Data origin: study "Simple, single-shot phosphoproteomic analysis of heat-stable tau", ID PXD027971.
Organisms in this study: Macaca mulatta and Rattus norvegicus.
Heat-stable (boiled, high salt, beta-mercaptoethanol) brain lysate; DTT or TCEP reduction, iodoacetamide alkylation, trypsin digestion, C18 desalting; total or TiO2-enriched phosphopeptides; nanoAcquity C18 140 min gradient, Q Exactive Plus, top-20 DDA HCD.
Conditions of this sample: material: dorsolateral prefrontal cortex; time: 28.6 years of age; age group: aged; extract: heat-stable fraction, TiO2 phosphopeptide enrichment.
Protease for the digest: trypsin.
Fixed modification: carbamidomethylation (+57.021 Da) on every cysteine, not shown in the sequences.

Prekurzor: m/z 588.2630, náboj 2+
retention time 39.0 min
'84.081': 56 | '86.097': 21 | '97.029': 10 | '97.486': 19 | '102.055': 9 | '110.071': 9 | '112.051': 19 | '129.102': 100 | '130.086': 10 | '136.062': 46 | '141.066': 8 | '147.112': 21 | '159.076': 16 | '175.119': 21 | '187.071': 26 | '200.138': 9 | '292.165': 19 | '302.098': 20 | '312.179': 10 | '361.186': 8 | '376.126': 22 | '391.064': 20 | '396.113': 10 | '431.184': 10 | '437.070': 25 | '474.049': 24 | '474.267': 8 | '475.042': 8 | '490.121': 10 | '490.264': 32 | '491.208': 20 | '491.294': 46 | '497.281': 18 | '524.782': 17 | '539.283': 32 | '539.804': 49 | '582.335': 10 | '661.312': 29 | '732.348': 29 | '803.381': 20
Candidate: GEDAAAGLGDDGK
Estimated confidence: 99%
Theoretical neutral mass: 1174.5102 Da | Error: +1.1 ppm | Backbone bonds with an ion: 7 of 12 | Measured neutral mass: 1174.511 Da | Order taken from the database: G1-E2, G7-L8, G9-G12
Identified fragments:
84.081	immonium K-NH3
86.097	immonium L/I
102.055	immonium E
129.102	y1-H2O
130.086	y1-NH3
147.112	y1
159.076	a2
187.071	b2
302.098	b3
491.208	y5
661.312	y7
732.348	y8
803.381	y9